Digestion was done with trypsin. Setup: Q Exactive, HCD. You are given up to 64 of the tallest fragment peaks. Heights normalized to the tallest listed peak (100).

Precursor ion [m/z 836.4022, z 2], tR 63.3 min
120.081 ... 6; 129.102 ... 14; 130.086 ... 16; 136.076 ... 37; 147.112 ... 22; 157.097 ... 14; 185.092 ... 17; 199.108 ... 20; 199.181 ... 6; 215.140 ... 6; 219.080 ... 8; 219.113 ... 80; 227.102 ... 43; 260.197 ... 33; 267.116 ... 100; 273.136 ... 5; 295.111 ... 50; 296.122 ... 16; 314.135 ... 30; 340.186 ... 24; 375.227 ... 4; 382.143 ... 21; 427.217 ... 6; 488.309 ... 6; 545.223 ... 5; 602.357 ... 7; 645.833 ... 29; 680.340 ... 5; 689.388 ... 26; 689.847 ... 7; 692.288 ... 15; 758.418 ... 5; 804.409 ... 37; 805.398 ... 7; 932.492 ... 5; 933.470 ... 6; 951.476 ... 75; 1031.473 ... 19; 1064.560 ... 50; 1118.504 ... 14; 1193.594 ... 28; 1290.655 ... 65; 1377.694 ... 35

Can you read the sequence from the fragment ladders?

The precursor, m/z 836.4022 with charge state 2+, has neutral mass 1670.790 Da.

y series (read from the C-terminus; start 19.018, water plus a proton):
y1 147.112: +128.094 = K
y2 260.197: +113.085 = L/I
y3 375.227: +115.030 = D
y4 488.309: +113.082 = L/I
y5 602.357: +114.048 = N
y6 689.388: +87.031 = S
y7 804.409: +115.021 = D
y8 951.476: +147.067 = F
y9 1064.560: +113.084 = L/I
y10 1193.594: +129.034 = E
y11 1290.655: +97.061 = P
y12 1377.694: +87.039 = S
What is left from the last y ion to MH+: 294.10 = perhaps F + M(+15.99), or M + Y (order unknown)

b ladder from the N-terminus, baseline proton = 1.007:
b2 295.111: +294.104 = perhaps F + M(+15.99), or M + Y (order unknown)
b3 382.143: +87.032 = S

Partial sequence: [gap 294.104]SPELFDSNLDLK. L stands for leucine or isoleucine, which have the same mass.

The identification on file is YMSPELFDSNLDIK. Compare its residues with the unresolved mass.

294.104: YM, 294.104 by calculation
Calculated mass 1670.786 Da; observed 1670.790 Da.

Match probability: 99%
Labelled peaks:
mz,ion
267.12,a2
951.48,y8
1290.66,y11
295.11,b2
1064.56,y9
227.10,int(PE)
804.41,y7
136.08,imm(Y)
1377.69,y12
260.20,y2
314.14,int(SPE)
645.83,y11(2+)
1193.59,y10
689.39,y6
340.19,int(PEL)
147.11,y1
382.14,b3
199.11,int(PE-CO)
185.09,int(SP)
296.12,int(SPE-H2O)
130.09,y1-NH3
129.10,y1-H2O
157.10,int(SP-CO)
219.08,int(MS)
602.36,y5
427.22,int(SPEL)
933.47,y8-H2O
120.08,imm(F)
488.31,y4
680.34,y12-H2O(2+)
375.23,y3